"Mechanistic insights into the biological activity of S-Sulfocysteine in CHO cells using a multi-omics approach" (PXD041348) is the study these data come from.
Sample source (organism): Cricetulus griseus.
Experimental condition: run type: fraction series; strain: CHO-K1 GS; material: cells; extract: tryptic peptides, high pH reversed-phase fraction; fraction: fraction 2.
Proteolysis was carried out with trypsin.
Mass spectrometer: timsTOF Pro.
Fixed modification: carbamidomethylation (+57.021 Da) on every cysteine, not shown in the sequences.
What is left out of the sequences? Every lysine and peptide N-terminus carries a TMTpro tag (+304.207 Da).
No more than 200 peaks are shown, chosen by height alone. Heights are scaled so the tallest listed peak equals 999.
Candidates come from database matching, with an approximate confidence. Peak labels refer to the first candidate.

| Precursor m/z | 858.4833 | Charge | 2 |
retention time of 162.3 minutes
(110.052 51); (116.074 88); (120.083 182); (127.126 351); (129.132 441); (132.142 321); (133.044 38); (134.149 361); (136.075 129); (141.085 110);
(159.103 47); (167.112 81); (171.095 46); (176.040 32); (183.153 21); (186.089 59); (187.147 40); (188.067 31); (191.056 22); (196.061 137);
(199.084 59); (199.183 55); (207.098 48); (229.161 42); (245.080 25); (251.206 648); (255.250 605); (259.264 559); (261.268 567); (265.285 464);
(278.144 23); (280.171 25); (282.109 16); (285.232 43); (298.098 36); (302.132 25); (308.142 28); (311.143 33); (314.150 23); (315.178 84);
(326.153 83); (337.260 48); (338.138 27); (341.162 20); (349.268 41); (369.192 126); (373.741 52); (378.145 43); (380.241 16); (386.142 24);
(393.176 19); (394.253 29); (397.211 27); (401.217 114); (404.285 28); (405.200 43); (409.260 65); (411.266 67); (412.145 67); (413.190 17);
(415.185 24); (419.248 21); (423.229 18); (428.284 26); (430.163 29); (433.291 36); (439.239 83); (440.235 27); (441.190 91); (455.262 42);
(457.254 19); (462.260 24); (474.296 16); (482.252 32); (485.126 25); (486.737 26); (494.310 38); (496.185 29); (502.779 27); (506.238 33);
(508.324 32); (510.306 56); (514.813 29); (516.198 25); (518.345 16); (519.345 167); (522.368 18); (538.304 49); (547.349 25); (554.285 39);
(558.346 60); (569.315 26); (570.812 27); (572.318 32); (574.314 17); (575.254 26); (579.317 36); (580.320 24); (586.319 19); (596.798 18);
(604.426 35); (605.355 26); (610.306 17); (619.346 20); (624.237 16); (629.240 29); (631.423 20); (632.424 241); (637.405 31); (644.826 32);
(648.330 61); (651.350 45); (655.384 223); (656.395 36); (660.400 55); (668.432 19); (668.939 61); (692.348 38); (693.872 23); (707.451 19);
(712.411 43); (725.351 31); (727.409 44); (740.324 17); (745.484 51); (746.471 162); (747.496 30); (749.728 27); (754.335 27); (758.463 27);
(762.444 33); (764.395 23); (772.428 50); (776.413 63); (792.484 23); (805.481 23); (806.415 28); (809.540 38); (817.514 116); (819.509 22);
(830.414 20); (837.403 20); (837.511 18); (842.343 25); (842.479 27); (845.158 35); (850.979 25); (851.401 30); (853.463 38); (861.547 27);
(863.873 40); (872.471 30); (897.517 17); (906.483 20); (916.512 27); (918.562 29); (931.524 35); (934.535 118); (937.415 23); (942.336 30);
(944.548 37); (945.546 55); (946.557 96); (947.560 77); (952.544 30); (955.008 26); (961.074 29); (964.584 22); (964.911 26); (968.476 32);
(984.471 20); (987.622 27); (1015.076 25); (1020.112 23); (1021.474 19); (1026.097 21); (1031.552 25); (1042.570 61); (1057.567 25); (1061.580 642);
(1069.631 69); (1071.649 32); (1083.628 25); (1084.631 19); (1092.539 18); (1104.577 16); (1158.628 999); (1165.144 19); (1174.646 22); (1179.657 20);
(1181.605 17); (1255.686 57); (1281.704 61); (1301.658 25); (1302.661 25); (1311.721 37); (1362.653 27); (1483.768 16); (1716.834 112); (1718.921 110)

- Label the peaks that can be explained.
  y6+: 655.384
b2+: 519.345
b3+: 632.424
b4+: 746.471
b5+: 817.514
b6+: 946.557
b7+: 1061.580
b8+: 1158.628
b9+: 1255.686
a6+: 918.562
internal-PPM: 326.153
internal-PPMI: 439.239
internal-PPMIV: 538.304
reporter: 127.126
reporter: 129.132
reporter: 132.142
reporter: 134.149
b6+ 13C: 947.560

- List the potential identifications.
  TLINAEDPPMIVV [99%]

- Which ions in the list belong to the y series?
  y6.

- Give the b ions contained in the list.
  b2, b3, b4, b5, b6, b7, b8 and b9.

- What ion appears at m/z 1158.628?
  The ion b8+ accounts for m/z 1158.628: the first 8 residues (TLINAEDP), charge 1+.

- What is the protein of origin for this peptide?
  Ras GTPase-activating-like protein IQGAP1 (I79_022378, G3IF62), residues 857 to 869; number of other genes with the same peptide: 1.